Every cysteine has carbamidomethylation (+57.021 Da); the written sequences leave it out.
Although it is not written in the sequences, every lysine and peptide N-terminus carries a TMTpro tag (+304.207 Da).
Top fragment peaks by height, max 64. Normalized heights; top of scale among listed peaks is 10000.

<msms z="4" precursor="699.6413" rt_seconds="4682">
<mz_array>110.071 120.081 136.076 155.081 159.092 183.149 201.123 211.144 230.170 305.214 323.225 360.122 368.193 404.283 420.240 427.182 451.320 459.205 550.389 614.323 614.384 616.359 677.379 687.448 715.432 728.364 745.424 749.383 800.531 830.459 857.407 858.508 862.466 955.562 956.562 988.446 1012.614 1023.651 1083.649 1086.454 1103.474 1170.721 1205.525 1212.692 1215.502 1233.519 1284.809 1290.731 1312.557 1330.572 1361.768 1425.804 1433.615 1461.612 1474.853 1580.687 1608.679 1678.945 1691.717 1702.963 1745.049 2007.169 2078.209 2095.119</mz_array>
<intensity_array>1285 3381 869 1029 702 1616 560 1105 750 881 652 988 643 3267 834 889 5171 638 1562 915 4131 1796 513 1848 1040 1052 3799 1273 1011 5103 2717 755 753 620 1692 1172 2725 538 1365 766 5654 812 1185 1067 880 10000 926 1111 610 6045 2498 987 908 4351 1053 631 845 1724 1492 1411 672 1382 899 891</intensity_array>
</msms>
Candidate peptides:
#1 VPDVDISSPGVNVEAPDIHVK | 0.99
Mass error: -0.0 ppm; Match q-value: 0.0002; Protein: AHNAK nucleoprotein (Ahnak, A0ABK0LFP9); Organism: Rattus norvegicus; Precursor neutral mass: 2794.536 Da; Residues whose order the peaks leave open: P2-D3, I6-S8, P9-V11, N12-V13, P16-D17
What each peak is:
m/z 451.320: y1
m/z 550.389: y2
m/z 687.448: y3
m/z 800.531: y4
m/z 1012.614: y6
m/z 1083.649: y7
m/z 1212.692: y8
m/z 1425.804: y10
m/z 1678.945: y13
m/z 404.283: b1
m/z 616.359: b3
m/z 715.432: b4
m/z 830.459: b5
m/z 368.193: internal PGVN
m/z 427.182: internal PDVD
m/z 110.071: imm H
m/z 305.214: cleaved tag

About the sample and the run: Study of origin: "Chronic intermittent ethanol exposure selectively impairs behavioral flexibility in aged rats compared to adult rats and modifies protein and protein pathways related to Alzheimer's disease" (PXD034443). The sample comes from Rattus norvegicus. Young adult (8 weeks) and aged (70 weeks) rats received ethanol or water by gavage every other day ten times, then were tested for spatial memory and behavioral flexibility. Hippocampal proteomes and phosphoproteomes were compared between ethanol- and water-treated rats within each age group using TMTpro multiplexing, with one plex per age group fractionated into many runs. Experimental condition: material: hippocampus; time: young adult (8 weeks old at start); tmt mix: ethanol gavage and water gavage rats; fraction: 21. The protease used was trypsin. Acquisition was done on Q Exactive HF.